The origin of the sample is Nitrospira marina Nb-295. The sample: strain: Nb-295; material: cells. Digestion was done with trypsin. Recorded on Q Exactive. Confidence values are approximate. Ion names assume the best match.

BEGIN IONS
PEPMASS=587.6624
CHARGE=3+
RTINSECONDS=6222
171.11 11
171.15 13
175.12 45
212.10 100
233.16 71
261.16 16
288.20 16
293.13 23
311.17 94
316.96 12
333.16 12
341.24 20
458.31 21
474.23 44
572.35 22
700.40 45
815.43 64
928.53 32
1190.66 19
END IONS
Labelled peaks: y1 = 175.12; internal-PN = 212.10; a2 = 233.16; b2 = 261.16; y2 = 288.20; internal-PNV = 311.17; internal-PNVY = 474.23; y5 = 572.35; y6 = 700.40; y7 = 815.43
Candidates, best first: {"FIPNVYVIDQQGVIR": "very high"}
Elemental formula: C82H129N21O22 | Theoretical neutral mass: 1759.9621 Da | Precursor mass error: +1.9 ppm | Explained intensity: 76% | Bond coverage: 6 of 14 | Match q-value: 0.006 | Source protein: Thiol:disulfide interchange protein DsbE (NSPZN2_110024, A0ABM8R6X5) | Position in protein: 133-147 | Neutral mass: 1759.965 Da